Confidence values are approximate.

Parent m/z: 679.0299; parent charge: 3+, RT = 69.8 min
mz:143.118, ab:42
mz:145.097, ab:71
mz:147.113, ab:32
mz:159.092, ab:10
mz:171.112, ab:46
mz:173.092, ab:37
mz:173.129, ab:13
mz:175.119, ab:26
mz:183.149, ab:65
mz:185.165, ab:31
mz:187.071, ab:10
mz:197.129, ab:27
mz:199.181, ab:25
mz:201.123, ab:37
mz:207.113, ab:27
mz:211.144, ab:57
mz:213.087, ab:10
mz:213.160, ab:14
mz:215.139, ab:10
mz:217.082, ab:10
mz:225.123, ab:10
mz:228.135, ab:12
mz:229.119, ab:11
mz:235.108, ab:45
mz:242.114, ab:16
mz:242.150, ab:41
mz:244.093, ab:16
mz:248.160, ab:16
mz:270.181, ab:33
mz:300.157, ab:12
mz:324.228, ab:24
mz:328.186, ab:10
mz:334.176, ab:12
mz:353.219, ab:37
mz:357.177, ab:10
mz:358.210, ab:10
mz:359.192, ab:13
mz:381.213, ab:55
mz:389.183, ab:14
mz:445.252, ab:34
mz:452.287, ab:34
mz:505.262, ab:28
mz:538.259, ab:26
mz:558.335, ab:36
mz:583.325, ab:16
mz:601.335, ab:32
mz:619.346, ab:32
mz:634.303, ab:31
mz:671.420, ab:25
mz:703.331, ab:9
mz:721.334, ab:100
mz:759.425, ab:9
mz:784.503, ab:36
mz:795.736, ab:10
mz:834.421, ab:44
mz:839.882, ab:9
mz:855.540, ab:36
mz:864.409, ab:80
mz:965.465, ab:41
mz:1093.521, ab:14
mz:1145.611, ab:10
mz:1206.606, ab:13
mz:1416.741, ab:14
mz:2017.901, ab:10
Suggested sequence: TASFVLPILQMLSEEQTK
How sure: 99%
Elemental formula: C91H151N21O29S
Explained intensity: 39%
Bond coverage: 11 of 17
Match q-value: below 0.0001
Protein: DEAD-box ATP-dependent RNA helicase RhpA (rhlE, B6EIK4)
Protein positions: 52-69
Taxon: Aliivibrio salmonicida
Observed mass: 2034.068 Da
Ions assigned: 145.097 [a2], 147.113 [y1], 173.092 [b2], 242.114 [b3-H2O], 248.160 [y2], 324.228 [int. LPI], 334.176 [int. SFV], 358.210 [y3-H2O], 359.192 [y3-NH3], 389.183 [b4-H2O], 452.287 [int. PILQ], 505.262 [y4], 538.259 [y9-H2O²⁺], 583.325 [int. PILQM], 601.335 [b6-H2O], 619.346 [b6], 634.303 [y5], 703.331 [y6-H2O], 721.334 [y6], 834.421 [y7], 965.465 [y8], 1093.521 [y9], 1206.606 [y10], 1416.741 [y12]

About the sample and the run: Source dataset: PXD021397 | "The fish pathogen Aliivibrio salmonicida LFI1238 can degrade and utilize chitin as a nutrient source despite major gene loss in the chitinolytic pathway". The origin of the sample is Aliivibrio salmonicida LFI1238. The study tests whether the fish pathogen Aliivibrio salmonicida LFI1238 can degrade and use chitin despite gene decay in its chitinolytic pathway. Proteomics was done on cultures grown on beta-chitin as the sole carbon source, split into supernatant, cell pellet and substrate-bound fractions, to detect the chitinase and lytic polysaccharide monooxygenases. Experimental condition: strain: LFI1238; medium: minimal medium with 1% beta-chitin as sole carbon source; time: mid-exponential phase. The proteins were cleaved with trypsin. Setup: Q Exactive, HCD.